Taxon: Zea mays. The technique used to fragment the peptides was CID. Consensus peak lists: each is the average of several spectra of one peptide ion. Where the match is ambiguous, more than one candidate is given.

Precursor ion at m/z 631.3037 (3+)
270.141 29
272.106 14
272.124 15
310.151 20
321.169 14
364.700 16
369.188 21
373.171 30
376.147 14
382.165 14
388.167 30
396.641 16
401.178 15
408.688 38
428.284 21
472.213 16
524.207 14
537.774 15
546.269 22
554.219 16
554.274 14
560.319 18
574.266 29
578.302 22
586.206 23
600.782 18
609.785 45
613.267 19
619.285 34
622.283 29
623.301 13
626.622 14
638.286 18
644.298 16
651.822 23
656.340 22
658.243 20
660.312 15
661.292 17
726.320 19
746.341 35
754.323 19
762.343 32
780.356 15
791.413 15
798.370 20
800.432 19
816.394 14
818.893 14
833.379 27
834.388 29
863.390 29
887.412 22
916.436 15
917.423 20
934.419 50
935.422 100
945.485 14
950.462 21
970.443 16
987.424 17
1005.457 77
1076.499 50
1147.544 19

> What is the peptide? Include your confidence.
PATMATTAAAATATDHYAR (99%)

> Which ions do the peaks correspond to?
b3 at 270.141, b4 at 401.178, b5 at 472.213, y4 at 546.269, y11 2+ at 574.266, y12-H2O 2+ at 600.782, y12 2+ at 609.785, y13 2+ at 660.312, y5 at 661.292, y15 2+ at 746.341, y6 at 762.343, b9-H2O at 798.370, b9 at 816.394, y7 at 833.379, y7 13C at 834.388, b10 at 887.412, y8 at 934.419, y9 at 1005.457, y10 at 1076.499, y11 at 1147.544